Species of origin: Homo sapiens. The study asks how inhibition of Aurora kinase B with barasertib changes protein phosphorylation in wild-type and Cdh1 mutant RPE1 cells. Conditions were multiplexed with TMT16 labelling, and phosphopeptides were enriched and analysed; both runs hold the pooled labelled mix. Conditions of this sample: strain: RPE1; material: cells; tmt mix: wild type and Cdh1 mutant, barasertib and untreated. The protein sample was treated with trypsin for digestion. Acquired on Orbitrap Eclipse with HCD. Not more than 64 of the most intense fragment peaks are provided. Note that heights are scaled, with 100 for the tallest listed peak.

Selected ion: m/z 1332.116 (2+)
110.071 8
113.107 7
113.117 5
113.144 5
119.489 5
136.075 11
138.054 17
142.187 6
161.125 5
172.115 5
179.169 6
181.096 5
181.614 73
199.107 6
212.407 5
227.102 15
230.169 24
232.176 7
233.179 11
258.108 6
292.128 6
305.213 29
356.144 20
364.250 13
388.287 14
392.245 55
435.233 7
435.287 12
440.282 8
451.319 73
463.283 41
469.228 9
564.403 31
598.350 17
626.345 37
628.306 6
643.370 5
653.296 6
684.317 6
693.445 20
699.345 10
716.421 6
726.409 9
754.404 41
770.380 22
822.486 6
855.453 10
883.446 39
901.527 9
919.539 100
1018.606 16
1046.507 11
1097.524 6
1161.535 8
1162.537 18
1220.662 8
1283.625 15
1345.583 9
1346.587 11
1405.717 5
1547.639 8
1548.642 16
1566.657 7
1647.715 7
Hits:
* [TMTpro]-SAYQEYDS[Phospho]DSDVPEELK[TMTpro] | near certain, 98%
Explained intensity: 66%; Backbone bonds with an ion: 14 of 16; From protein: Syndetin (VPS50, Q96JG6)
Ions assigned: 919.539 = y5; 451.319 = y1; 392.245 = b1; 463.283 = b2; 754.404 = b4; 883.446 = b5; 626.345 = b3; 564.403 = y2; 305.213 = cleaved tag; 693.445 = y3; 356.144 = int(PEE); 598.350 = a3; 1018.606 = y6; 227.102 = int(PE); 364.250 = a1; 435.287 = a2; 1346.587 = b9-H3PO4 M+1; 1046.507 = b6; 136.075 = imm Y; 855.453 = a5; 726.409 = a4; 1345.583 = b9-H3PO4; 469.228 = int(PEEL); 901.527 = y5-H2O; 1220.662 = y8; 1547.639 = b11-H3PO4; 1161.535 = b7; 258.108 = int(QE); 822.486 = y4; 292.128 = int(YQ); 199.107 = int(PE-CO)